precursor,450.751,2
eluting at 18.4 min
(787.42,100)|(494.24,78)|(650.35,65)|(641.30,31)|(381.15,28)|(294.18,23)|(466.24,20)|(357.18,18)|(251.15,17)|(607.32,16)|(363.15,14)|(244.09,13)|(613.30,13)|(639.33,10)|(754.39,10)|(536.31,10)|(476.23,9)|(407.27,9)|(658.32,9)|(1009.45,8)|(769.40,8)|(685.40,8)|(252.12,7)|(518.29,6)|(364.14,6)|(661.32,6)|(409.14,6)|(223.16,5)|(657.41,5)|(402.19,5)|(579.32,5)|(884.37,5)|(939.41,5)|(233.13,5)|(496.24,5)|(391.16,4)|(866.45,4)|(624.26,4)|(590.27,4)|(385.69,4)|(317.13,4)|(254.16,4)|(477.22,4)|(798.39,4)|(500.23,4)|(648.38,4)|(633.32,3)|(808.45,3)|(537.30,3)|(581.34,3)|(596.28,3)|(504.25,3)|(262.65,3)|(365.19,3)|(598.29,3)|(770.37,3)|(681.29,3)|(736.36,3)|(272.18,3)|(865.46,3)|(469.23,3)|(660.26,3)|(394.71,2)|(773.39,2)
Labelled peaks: 294.18: y2 +FK; 407.27: y3 +I; 536.31: y4 +E; 650.35: y5 +N; 787.42: y6 +H; 251.15: b2 +IH; 365.19: b3 +N; 494.24: b4 +E; 607.32: b5 +I; 754.39: b6 +F; 518.29: y4-H2O; 769.40: y6-H2O; 385.69: y6-NH3++; 476.23: b4-H2O; 223.16: a2; 466.24: a4; 244.09: internal NE; 381.15: internal HNE; 504.25: internal NEIF
Candidate sequences:
* IHNEIFK - 0.99
Calculated mass: 899.4865 Da; Backbone bonds with an ion: 6 of 6; Neutral mass: 899.487 Da

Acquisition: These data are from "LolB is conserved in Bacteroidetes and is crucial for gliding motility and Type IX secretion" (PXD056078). Species of origin: Flavobacterium johnsoniae. Cleavage enzyme: trypsin. Mass spectrometer used: timsTOF Pro.